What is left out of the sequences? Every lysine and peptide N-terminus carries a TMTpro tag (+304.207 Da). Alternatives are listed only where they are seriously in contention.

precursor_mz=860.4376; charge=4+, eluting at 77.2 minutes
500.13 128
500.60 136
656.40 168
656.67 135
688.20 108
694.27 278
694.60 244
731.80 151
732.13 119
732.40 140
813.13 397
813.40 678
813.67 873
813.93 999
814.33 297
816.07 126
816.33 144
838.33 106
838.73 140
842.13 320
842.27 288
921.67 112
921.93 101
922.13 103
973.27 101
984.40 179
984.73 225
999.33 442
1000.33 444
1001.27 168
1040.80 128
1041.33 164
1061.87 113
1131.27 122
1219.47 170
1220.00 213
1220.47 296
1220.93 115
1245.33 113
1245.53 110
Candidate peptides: none found

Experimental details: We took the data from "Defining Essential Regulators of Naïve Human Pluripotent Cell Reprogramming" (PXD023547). The sample was obtained from Homo sapiens. The peptides come from proteins digested with trypsin. Setup: Orbitrap Fusion Lumos, CID. MS2 resolution: low (0.5 m/z tolerance).